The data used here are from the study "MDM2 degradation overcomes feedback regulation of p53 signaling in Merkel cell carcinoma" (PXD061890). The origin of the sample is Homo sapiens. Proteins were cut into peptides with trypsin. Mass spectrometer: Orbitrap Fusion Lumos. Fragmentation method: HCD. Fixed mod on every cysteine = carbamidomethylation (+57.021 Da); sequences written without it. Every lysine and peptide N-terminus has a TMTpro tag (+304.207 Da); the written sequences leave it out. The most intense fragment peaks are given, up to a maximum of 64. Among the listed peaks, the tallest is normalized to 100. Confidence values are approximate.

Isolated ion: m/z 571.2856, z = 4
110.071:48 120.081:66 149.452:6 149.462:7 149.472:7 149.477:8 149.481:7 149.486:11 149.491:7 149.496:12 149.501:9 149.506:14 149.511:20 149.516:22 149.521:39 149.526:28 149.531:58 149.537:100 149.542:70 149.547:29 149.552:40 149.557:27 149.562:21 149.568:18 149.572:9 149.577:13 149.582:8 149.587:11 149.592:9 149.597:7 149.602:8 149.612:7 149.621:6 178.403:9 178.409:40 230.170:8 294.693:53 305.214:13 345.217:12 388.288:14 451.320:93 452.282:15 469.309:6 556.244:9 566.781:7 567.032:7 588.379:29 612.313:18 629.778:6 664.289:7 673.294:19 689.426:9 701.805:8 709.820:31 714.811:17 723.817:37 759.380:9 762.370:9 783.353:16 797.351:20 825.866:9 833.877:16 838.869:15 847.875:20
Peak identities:
451.320	y1 +K
588.379	y2 +H
294.693	y2^2
689.426	y3 +T
345.217	y3^2
762.370	y10^2
452.282	b1 +F
612.313	b2 +C
759.380	b3 +F
566.781	parent-H2O^4
567.032	parent-NH3^4
110.071	immonium H
120.081	immonium F
305.214	cleaved tag
Proposed sequence: FCFSNEFSTFTHK with a sodium ion in place of a proton (+21.982 Da) (unlocalised) (90%)